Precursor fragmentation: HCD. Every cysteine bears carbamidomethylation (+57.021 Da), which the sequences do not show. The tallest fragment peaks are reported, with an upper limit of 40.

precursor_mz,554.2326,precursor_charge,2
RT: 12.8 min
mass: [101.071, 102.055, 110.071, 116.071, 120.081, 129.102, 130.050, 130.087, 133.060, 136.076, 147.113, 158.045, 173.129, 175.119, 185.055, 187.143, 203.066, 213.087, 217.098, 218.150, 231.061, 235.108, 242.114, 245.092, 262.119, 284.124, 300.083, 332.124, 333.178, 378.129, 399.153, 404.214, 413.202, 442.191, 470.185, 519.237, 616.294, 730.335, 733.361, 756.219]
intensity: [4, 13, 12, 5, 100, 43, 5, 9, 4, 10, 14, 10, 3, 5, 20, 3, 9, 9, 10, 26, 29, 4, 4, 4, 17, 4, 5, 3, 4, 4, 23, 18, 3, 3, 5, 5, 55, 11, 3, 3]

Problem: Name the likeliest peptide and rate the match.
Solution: N[Deamidated]DFNPDADAK
How sure: confident

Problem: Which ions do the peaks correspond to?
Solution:
147.113  y1
218.150  y2
333.178  y3
404.214  y4
519.237  y5
616.294  y6
730.335  y7
231.061  b2
378.129  b3
129.102  y1-H2O
130.087  y1-NH3
203.066  a2
213.087  int(PD)
262.119  int(FN)
284.124  int(PDA)
399.153  int(PDAD)
470.185  int(PDADA)
120.081  Imm-F

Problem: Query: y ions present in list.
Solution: y1, y2, y3, y4, y5, y6 and y7.